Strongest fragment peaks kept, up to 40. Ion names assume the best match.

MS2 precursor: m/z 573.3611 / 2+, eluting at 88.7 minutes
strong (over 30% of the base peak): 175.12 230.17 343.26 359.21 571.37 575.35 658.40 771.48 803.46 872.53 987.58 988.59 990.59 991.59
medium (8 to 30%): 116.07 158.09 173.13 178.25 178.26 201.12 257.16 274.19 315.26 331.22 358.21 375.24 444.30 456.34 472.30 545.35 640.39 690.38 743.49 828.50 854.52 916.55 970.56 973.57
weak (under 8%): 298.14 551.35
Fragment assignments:
y1 +R: 175.12
y2 +V: 274.19
y3 +T: 375.24
y5 +SI: 575.35
y6 +D: 690.38
y7 +I: 803.46
b1 +(tmt)-L: 343.26
b2 +I: 456.34
b3 +D: 571.37
b4 +S: 658.40
b5 +I: 771.48
b6 +T: 872.53
y1-NH3: 158.09
y2-NH3: 257.16
y3-NH3: 358.21
b4-H2O: 640.39
b6-H2O: 854.52
a1: 315.26
a5: 743.49
SI-CO internal: 173.13
SI internal: 201.12
whole tag: 230.17
Assignment: (tmt)-LIDSITVR
Match confidence: 0.99
Molecular formula: C48[13C]4H93N12[15N]O15
Theoretical neutral mass: 1144.7019 Da
Precursor error: +5.0 ppm
Intensity explained: 67%
Cleavages seen: 7 of 7
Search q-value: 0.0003
Neutral mass: 1144.708 Da
Order not shown by the fragments: none

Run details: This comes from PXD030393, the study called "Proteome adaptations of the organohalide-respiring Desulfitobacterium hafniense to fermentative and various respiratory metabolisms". Species of origin: Desulfitobacterium hafniense DCB-2. The protease used was trypsin. Recorded with HCD fragmentation (instrument: Orbitrap Fusion Lumos).